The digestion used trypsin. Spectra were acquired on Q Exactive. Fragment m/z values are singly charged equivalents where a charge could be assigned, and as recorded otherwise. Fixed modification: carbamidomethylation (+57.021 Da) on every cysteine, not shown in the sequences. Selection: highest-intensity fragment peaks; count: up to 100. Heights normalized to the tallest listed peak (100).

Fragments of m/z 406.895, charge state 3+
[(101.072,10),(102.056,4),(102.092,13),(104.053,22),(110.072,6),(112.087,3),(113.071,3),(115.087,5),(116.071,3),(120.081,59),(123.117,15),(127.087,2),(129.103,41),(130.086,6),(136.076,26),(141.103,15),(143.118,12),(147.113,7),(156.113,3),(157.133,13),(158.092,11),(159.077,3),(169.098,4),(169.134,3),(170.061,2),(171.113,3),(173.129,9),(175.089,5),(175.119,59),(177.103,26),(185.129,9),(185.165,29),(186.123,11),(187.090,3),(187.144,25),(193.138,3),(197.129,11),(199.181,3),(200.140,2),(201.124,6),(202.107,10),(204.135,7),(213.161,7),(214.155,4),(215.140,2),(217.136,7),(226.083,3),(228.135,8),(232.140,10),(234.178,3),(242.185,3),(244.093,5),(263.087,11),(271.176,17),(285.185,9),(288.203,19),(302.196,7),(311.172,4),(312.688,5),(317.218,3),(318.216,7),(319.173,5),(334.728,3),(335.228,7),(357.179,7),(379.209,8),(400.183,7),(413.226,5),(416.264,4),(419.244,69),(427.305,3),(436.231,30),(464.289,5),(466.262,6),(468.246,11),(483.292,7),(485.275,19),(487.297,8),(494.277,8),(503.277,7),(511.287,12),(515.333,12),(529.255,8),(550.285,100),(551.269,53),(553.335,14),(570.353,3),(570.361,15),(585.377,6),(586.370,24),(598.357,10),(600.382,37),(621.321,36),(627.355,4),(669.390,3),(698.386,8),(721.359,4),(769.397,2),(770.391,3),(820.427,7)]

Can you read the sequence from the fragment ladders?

Precursor record: m/z 406.895 | charge 3+ | neutral mass 1217.663 Da.

Reading from the C-terminal end, the y series starts at water plus a proton (19.018):
y1 175.119: +156.101 = R
y2 288.203: +113.084 = L/I
y3 419.244: +131.041 = M
y4 550.285: +131.041 = M
y5 621.321: +71.036 = A
What is left from the last y ion to MH+: 597.35 = an open gap

b series, reading in from the N-terminus, initial value a proton (1.007):
b2 242.185: +241.178 = a gap that could be K + L/I
b4 485.275: +243.090 = a gap that could be D + Q, or E + N, or G + W
b5 598.357: +113.082 = L/I
b6 669.390: +71.033 = A

Result: <gap 241.178><gap 243.090>LAMMLR, incomplete where a mass is shown. L stands for leucine or isoleucine, which have the same mass.

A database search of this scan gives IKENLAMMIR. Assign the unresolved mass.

241.178 = IK (calculated 241.179)
243.090 = EN (calculated 243.086)
Calculated mass 1217.662 Da; observed 1217.663 Da.

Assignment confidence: very strong, 98%
Annotated peaks: 175.119 -> y1; 288.203 -> y2; 419.244 -> y3; 550.285 -> y4; 621.321 -> y5; 242.185 -> b2; 485.275 -> b4; 598.357 -> b5; 669.390 -> b6; 158.092 -> y1-NH3; 271.176 -> y2-NH3; 468.246 -> b4-NH3; 570.361 -> a5; 357.179 -> int(ENL); 102.056 -> imm(E); 104.053 -> imm(M); 112.087 -> imm(R-NH3)